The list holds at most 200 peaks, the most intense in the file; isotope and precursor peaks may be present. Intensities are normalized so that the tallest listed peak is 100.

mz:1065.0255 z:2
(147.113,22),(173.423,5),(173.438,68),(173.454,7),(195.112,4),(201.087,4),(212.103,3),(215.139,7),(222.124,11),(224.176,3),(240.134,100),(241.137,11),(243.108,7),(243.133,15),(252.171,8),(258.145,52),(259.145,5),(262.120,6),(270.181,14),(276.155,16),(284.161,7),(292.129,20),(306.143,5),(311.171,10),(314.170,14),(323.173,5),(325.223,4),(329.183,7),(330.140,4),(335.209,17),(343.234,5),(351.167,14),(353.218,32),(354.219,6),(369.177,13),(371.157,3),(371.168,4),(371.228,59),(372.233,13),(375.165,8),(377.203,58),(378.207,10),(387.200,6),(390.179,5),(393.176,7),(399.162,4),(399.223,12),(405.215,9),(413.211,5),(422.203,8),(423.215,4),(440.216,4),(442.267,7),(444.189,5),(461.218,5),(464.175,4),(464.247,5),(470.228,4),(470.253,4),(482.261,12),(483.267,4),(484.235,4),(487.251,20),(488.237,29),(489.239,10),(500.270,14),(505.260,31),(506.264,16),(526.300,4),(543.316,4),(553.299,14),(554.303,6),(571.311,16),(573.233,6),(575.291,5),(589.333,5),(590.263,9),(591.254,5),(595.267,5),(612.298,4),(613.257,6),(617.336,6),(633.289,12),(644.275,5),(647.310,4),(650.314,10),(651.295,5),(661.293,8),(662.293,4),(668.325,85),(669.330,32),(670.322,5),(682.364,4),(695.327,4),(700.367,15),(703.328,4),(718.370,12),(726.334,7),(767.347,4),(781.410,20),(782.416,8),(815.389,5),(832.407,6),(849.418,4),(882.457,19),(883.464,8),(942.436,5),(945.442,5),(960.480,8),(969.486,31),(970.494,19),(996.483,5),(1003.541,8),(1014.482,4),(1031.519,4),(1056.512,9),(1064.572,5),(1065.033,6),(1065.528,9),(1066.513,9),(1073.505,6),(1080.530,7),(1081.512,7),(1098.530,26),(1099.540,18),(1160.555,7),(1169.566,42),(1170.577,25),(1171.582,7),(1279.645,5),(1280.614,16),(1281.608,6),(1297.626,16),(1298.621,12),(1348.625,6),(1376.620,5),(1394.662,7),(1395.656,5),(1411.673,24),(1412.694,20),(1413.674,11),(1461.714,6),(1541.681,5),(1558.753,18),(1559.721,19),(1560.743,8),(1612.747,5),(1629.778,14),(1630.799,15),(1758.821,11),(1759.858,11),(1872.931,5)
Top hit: EKIEAFNQAESTIYQTEK, almost certain, 99%
Mass error: +1.9 ppm
Cleavages seen: 16 of 17
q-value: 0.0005
Protein match: Chaperone protein DnaK (dnaK, Q182E8)
Species: Clostridioides difficile
Precursor neutral mass: 2128.036 Da
Ion assignments: {"240.134": "b2-18", "668.325": "y5", "371.228": "b3", "377.203": "y3", "258.145": "b2", "1169.566": "y10", "669.330": "y5 isotope", "353.218": "b3-18", "505.260": "y4", "969.486": "y8", "488.237": "y4-17", "1098.530": "y9", "1170.577": "y10 isotope", "1411.673": "y12", "147.113": "y1", "487.251": "y4-18", "292.129": "internal YQ", "781.410": "y6", "882.457": "y7", "970.494": "y8 isotope", "1558.753": "y13", "1099.540": "y9 isotope", "571.311": "b5", "276.155": "y2", "1280.614": "y11-17", "506.264": "internal TIYQ", "1297.626": "y11", "700.367": "b6-18", "243.133": "internal IE", "1629.778": "y14", "500.270": "b4", "314.170": "internal IEA", "553.299": "b5-18", "372.233": "b3 isotope", "718.370": "b6", "1298.621": "y11 isotope", "482.261": "b4-18", "241.137": "b2-18 isotope", "1758.821": "y15", "378.207": "y3 isotope", "489.239": "y4-17 isotope", "650.314": "y5-18", "1056.512": "parent-17(2+)", "405.215": "internal IYQ", "782.416": "y6 isotope", "883.464": "y7 isotope", "375.165": "internal YQT-18", "960.480": "b8", "1171.582": "y10 2nd isotope", "1160.555": "b10", "1081.512": "y9-17", "215.139": "internal TI", "393.176": "internal YQT", "1080.530": "y9-18", "243.108": "internal NQ", "442.267": "internal KIEA", "554.303": "b5-18 isotope", "354.219": "b3-18 isotope", "1461.714": "b13", "1281.608": "y11-17 isotope", "262.120": "internal FN", "1348.625": "b12", "1612.747": "y14-17", "390.179": "internal FNQ", "461.218": "internal AFNQ", "259.145": "b2 isotope", "815.389": "y14(2+)", "651.295": "y5-17", "343.234": "a3", "543.316": "a5", "201.087": "internal EA", "1031.519": "b9", "1014.482": "b9-17", "483.267": "b4-18 isotope"}

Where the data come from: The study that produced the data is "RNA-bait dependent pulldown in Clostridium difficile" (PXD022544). Species of origin: Clostridioides difficile 630. Recorded for this sample: strain: 630; material: cell lysate; extract: RNA-bait pull-down eluate (streptavidin beads). The enzyme used for digestion was trypsin. Instrument = Orbitrap Fusion; fragmentation = HCD.